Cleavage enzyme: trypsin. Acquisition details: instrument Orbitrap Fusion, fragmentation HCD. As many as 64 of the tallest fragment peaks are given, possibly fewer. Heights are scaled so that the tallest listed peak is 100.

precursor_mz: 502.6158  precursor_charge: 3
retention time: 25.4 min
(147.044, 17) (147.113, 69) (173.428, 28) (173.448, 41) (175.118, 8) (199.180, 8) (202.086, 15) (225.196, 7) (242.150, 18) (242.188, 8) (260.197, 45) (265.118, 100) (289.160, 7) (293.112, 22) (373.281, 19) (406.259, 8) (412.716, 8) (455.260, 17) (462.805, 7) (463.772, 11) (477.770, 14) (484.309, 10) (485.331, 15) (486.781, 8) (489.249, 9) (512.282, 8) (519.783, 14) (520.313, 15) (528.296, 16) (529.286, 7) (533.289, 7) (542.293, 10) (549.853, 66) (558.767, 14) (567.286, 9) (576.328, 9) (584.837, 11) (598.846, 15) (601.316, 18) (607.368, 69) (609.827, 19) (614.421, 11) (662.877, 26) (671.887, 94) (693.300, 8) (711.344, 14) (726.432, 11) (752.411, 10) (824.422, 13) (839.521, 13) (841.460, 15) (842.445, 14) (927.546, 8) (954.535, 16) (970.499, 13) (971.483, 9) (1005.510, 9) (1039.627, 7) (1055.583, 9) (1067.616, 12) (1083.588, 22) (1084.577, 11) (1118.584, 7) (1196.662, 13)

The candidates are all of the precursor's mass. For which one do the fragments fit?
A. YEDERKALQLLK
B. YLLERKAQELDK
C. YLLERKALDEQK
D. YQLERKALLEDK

Choice A (YEDERKALQLLK).

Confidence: 99%
Annotated peaks:
147.113,y1
242.150,int. LQ
242.188,y2-H2O
260.197,y2
265.118,a2
293.112,b2
373.281,y3
484.309,y4-NH3
485.331,y8++
549.853,y9++
558.767,b9-NH3++
567.286,b9++
598.846,y10-NH3++
607.368,y10++
614.421,y5
662.877,y11-H2O++
671.887,y11++
1005.510,b8